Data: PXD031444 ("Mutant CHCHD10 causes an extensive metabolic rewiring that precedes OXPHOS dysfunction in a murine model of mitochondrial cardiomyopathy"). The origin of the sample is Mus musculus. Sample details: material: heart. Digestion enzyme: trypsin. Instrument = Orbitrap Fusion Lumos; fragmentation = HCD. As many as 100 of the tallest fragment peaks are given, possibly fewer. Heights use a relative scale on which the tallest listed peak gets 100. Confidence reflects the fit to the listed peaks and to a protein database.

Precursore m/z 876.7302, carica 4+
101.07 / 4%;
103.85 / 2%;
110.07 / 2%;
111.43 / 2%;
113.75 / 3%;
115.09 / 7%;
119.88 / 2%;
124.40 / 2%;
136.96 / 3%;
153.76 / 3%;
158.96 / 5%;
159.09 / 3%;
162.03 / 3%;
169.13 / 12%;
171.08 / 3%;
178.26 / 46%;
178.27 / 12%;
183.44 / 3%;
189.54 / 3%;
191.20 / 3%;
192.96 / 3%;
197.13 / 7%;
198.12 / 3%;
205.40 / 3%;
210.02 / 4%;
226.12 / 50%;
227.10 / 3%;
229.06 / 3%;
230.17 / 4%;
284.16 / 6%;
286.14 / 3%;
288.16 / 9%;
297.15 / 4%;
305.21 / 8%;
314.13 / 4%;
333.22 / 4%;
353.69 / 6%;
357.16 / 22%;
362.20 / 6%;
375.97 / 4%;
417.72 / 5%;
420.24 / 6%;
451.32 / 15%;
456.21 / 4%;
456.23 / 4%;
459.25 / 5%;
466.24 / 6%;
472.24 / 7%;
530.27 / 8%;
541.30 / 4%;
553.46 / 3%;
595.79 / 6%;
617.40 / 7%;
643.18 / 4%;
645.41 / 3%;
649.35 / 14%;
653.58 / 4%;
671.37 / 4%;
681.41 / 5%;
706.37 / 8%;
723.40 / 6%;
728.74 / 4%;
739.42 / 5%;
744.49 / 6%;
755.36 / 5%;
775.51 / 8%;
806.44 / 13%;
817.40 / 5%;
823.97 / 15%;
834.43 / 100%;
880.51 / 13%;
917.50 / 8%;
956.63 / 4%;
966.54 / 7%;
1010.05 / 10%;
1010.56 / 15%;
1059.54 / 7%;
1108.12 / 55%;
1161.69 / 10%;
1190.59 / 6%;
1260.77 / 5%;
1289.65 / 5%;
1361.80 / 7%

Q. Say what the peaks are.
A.
y1	451.32
y4	775.51
y8	1161.69
y9	1260.77
y10	1361.80
y10^2	681.41
y13^2	823.97
y14^2	880.51
y16^2	966.54
y17^2	1010.05
y19^2	1108.12
b1	420.24
b3	649.35
b4	706.37
b5	834.43
b7	1059.54
b8	1190.59
b9	1289.65
b5-17	817.40
a5	806.44
VP-28 internal	169.13
VP internal	197.13
QP-28 internal	198.12
QP internal	226.12
EP internal	227.10
PVS internal	284.16
GDL internal	286.14
TVS internal	288.16
PQM internal	357.16
PVSGD internal	456.21
PQMV internal	456.23
immonium Q	101.07
whole tag	305.21
y17^2 isotope	1010.56

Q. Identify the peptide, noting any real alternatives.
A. [TMTpro]-DTQGQPQMVPVSGDLGEVTVSGLEPARK[TMTpro]
Confidence: fairly confident

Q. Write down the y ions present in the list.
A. y1, y4, y8, y9, y10, y13, y14, y16, y17 and y19.